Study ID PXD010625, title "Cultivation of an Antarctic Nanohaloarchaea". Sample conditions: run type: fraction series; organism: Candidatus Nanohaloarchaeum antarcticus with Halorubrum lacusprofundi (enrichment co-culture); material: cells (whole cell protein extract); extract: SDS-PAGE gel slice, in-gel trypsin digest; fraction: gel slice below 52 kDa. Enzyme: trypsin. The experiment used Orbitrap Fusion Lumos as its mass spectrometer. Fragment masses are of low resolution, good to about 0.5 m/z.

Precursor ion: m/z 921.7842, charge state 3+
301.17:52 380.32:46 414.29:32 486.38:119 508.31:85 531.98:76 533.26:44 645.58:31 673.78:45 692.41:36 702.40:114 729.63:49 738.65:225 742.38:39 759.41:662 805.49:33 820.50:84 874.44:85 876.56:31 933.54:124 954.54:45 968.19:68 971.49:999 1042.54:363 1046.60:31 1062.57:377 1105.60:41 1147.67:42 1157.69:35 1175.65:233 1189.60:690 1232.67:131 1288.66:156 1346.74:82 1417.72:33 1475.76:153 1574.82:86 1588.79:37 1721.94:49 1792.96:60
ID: WAIHPSQIEIGNEVFAPDPETAE[Carbamidomethyl]R
Confidence in the match: 65%
Lower-ranked matches: WAIHPSQIEIGNEVFAPDPE[Carbamidomethyl]TAER 5%
Positional isomers that this scan does not fully resolve.
Fragment assignments (first sequence): 380.32 = y6 2+, 414.29 = y3-H2O, 486.38 = y8 2+, 508.31 = b4, 531.98 = b9 2+, 533.26 = y4, 673.78 = b12 2+, 692.41 = b6, 729.63 = b13-H2O 2+, 738.65 = b13 2+, 742.38 = y6-NH3, 759.41 = y6, 820.50 = b7, 874.44 = y7, 933.54 = b8, 954.54 = y8-NH3, 971.49 = y8, 1042.54 = y9, 1062.57 = b9, 1147.67 = a10, 1175.65 = b10, 1189.60 = y10, 1232.67 = b11, 1288.66 = y11, 1346.74 = b12, 1417.72 = y12, 1475.76 = b13, 1574.82 = b14, 1588.79 = y14, 1721.94 = b15, 1792.96 = b16